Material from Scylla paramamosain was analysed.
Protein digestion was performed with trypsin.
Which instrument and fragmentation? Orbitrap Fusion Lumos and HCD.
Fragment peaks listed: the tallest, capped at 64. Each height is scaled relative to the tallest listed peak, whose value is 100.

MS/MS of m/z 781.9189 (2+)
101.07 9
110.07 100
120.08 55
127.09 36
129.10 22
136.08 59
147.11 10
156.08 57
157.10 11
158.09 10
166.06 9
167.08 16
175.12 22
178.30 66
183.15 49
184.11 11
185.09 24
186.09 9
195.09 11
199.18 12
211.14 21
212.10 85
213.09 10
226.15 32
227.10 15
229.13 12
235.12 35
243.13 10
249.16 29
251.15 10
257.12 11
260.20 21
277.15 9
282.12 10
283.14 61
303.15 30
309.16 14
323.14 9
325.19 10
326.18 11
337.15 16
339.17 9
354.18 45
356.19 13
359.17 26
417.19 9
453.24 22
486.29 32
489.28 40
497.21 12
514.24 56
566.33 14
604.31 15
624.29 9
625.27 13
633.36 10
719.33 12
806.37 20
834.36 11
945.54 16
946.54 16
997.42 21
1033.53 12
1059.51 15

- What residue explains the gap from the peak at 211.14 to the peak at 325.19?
  The residue matching the gap of 114.05 is asparagine (N), residue mass 114.04.

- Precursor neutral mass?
  Result 1561.823 Da; calc: (m/z − 1.00728) × 2.

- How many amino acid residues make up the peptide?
  14 amino acid residues.

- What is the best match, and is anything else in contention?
  IPNAAVLLEQPNFH, confident, 99%

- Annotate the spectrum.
  imm. H (110.07), internal PNA (283.14), y1 (156.08), y4 (514.24), imm. F (120.08), a2 (183.15), internal PNAA (354.18), y2 (303.15), internal PNF (359.17), internal PNAAV (453.24), b2 (211.14), b6 (566.33), y5-NH3 (625.27), internal NAAV (356.19), y4-NH3 (497.21), internal NAA (257.12), b3 (325.19), y3 (417.19), imm. Q (101.07)

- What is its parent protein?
  Tyrosinase copper-binding domain-containing protein (O3P69_004988, A0AAW0UDF1), residues 639 to 652 (shared; other genes: 1).

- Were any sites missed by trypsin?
  Missed sites: 0.